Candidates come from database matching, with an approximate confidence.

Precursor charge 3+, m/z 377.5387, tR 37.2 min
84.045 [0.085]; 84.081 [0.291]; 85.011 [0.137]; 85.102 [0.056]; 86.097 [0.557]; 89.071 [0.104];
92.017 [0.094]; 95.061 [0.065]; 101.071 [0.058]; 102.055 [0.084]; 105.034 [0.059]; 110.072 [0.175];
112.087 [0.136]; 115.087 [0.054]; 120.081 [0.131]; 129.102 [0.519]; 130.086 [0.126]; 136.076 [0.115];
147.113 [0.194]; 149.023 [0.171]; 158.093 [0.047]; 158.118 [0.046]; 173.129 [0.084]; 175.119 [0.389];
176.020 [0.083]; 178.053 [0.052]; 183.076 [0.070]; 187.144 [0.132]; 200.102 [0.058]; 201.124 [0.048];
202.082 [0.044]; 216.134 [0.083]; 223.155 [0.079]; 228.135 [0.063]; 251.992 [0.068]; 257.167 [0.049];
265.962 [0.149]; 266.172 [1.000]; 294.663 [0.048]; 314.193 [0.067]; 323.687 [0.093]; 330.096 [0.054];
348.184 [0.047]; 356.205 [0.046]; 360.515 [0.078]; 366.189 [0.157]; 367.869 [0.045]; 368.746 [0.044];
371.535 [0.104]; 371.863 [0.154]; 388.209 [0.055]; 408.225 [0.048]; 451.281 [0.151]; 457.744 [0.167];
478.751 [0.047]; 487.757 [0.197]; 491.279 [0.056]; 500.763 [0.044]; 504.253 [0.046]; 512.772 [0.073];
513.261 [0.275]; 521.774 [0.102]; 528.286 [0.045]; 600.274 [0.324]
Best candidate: AQREDSIRR [98%]
Modified residues: none; Formula: C44H79N19O16; Precursor error: -0.8 ppm; Intensity explained: 44%; Cleavages seen: 5 of 8
Assignments: 84.05 (imm(E-H2O)) | 86.10 (imm(L/I)) | 101.07 (imm(Q)) | 102.06 (imm(E)) | 112.09 (imm(R-NH3)) | 158.09 (y1-NH3) | 175.12 (y1) | 183.08 (b2-NH3) | 200.10 (b2) | 257.17 (y4-H2O(2+)) | 266.17 (y4(2+)) | 314.19 (y2-NH3) | 323.69 (y5(2+)) | 356.21 (b3) | 371.54 (parent-H2O(3+)) | 371.86 (parent-NH3(3+)) | 388.21 (y6(2+)) | 457.74 (y7-NH3(2+)) | 478.75 (b8(2+)) | 521.77 (y8-NH3(2+)) | 600.27 (b5)

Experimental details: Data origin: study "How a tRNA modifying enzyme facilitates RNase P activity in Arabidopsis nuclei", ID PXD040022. Organism(s): Nicotiana benthamiana. The study examines protein partners of Arabidopsis nuclear RNase P and RNase Z, focusing on the tRNA methyltransferase TRM1A. Tagged Arabidopsis TRM1A (CFP-HA) was transiently expressed in Nicotiana benthamiana leaves, alone or together with FLAG-tagged nuclear RNase Z (TRZ3), and co-purifying proteins were identified by immunoprecipitation and mass spectrometry in triplicate. Sample details: material: leaves; extract: immunoprecipitation. The proteins underwent trypsin digestion. Acquisition instrument: Q Exactive.